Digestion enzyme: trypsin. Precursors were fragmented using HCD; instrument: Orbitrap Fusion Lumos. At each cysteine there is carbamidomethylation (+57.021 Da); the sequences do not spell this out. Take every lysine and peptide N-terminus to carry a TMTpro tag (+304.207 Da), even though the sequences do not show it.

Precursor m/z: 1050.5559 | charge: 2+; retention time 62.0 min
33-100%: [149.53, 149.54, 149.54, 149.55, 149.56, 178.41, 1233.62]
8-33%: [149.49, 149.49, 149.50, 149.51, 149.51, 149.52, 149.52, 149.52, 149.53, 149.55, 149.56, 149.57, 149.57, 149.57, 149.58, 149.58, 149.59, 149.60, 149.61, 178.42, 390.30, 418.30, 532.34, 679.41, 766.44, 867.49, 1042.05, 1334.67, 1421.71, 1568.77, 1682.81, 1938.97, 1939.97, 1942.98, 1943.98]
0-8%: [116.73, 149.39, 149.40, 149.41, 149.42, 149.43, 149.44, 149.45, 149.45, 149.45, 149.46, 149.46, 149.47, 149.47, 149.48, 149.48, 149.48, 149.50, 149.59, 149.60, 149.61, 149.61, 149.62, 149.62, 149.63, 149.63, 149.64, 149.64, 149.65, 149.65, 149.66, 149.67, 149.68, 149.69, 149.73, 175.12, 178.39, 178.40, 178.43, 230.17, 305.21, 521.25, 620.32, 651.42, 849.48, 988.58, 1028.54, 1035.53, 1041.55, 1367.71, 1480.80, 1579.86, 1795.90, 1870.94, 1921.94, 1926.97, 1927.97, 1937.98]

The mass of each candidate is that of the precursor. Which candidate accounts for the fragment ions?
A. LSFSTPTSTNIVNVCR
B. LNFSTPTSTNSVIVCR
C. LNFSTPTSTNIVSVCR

C.

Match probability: 0.99
Labelled peaks: 175.12 is y(1), 521.25 is y(4), 620.32 is y(5), 1035.53 is y(9), 1233.62 is y(11), 1334.67 is y(12), 1421.71 is y(13), 1568.77 is y(14), 1682.81 is y(15), 418.30 is b(1), 532.34 is b(2), 679.41 is b(3), 766.44 is b(4), 867.49 is b(5), 1367.71 is b(10), 1480.80 is b(11), 1579.86 is b(12), 849.48 is b(5)-H2O, 390.30 is a(1), 651.42 is a(3), 1041.55 is prec-H2O(2+), 1042.05 is prec-NH3(2+), 305.21 is tag ion